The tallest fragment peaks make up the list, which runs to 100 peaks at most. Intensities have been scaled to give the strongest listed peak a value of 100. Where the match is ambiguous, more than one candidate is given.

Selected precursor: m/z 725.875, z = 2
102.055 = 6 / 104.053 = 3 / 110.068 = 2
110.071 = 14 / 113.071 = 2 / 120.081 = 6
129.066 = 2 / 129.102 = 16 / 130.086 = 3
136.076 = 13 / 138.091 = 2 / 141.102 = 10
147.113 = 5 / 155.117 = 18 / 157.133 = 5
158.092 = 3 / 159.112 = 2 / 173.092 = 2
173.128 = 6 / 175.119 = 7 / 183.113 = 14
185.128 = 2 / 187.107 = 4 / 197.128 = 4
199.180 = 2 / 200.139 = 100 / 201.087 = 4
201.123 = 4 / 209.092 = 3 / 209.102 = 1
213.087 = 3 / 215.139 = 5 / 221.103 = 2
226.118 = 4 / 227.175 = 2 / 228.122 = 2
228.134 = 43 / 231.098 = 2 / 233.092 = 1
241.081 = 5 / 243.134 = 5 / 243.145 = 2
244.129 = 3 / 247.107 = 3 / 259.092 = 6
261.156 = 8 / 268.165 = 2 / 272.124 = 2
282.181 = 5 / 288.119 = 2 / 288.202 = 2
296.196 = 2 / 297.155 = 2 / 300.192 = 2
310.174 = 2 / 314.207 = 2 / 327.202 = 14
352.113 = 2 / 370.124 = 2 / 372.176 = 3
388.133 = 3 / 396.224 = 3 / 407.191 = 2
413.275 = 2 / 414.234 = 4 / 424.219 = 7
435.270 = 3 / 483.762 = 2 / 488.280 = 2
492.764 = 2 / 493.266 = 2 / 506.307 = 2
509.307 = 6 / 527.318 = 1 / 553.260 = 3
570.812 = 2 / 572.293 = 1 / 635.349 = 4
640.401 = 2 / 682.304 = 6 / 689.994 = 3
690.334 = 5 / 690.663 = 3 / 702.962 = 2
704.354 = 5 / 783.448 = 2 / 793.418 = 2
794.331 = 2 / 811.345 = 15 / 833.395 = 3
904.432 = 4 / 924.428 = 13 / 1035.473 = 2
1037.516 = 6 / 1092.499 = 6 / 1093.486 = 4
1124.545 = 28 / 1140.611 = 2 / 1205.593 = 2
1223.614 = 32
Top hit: NIVSLIEEEYNK, probability 99%
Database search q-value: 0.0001
From protein: Integrin beta (bma-pat-3, A0A0K0JT35)
Protein positions: 384-395
Protein's organism: Brugia malayi
Precursor neutral mass: 1449.735 Da
Peaks accounted for: 200.14 (a2), 228.13 (b2), 1223.61 (y10), 1124.55 (y9), 129.10 (y1-H2O), 811.35 (y6), 327.20 (b3), 183.11 (int(SL-H2O)), 924.43 (y7), 136.08 (immonium Y), 261.16 (y2), 424.22 (y3), 1037.52 (y8), 173.13 (int(SL-CO)), 509.31 (b5-H2O), 102.06 (immonium E), 682.30 (y5), 259.09 (int(EE)), 147.11 (y1), 243.13 (int(IE)), 282.18 (int(IVS-H2O)), 241.08 (int(EE-H2O)), 215.14 (int(IE-CO)), 201.12 (int(SL)), 414.23 (b4), 187.11 (int(VS)), 396.22 (b4-H2O), 388.13 (int(EEE)), 553.26 (y4), 244.13 (y2-NH3), 130.09 (y1-NH3), 372.18 (int(IEE)), 310.17 (b3-NH3), 370.12 (int(EEE-H2O)), 199.18 (int(LI-CO)), 296.20 (int(SLI-H2O)), 413.28 (int(IVSL)), 159.11 (int(VS-CO)), 300.19 (int(IVS)), 243.15 (y2-H2O), 231.10 (int(EE-CO)), 1205.59 (y10-H2O), 407.19 (y3-NH3), 640.40 (b6), 314.21 (int(SLI)), 227.18 (int(LI)), 527.32 (b5)

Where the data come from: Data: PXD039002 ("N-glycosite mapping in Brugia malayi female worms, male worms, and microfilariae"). In terms of species, the sample is from Brugia malayi. The sample: material: whole worms; time: adult male; treatment: PNGase F deglycosylation in 18O water; extract: total tryptic peptides (no enrichment). The digesting enzyme was trypsin. The instrument in this experiment was Q Exactive.